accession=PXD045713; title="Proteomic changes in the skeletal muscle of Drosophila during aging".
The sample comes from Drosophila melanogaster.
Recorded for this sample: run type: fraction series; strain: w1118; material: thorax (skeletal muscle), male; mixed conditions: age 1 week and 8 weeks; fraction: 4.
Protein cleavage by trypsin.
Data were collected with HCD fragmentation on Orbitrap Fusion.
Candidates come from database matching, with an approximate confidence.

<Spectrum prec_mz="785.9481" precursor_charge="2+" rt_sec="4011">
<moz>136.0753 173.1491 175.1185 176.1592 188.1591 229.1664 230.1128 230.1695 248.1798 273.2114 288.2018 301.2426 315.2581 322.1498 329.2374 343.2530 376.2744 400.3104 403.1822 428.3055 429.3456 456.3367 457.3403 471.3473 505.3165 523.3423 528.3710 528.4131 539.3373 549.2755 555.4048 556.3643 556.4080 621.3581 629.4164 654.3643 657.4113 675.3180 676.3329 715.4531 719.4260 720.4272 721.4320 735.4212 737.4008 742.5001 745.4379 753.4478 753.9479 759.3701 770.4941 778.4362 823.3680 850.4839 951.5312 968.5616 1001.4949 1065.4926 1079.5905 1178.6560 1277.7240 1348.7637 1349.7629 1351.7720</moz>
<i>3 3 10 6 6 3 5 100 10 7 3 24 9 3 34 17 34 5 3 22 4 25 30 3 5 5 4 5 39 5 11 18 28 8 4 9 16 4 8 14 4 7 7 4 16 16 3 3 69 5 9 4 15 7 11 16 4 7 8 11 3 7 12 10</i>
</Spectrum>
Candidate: [TMT6plex]-VVQTIM[Oxidation]DYK[TMT6plex] [99%]
Calculated mass: 1569.8842 Da
Mass error: -1.6 ppm
Bonds covered: 8 of 8
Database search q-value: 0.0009
Source protein: Kazachoc, isoform G (kcc, A0A0B4LGD3)
Protein positions: 907-915
Observed mass: 1569.882 Da
Order not shown by the fragments: none
Assignments: [(376.27, "y1"), (539.34, "y2"), (654.36, "y3"), (329.24, "b1"), (428.31, "b2"), (556.36, "b3"), (657.41, "b4"), (770.49, "b5"), (737.40, "y4-64"), (850.48, "y5-64"), (951.53, "y6-64"), (1079.59, "y7-64"), (1178.66, "y8-64"), (968.56, "b7-64"), (301.24, "a1"), (400.31, "a2"), (528.37, "a3"), (629.42, "a4"), (742.50, "a5"), (753.95, "parent-64^2+"), (136.08, "immonium Y"), (230.17, "tag ion")]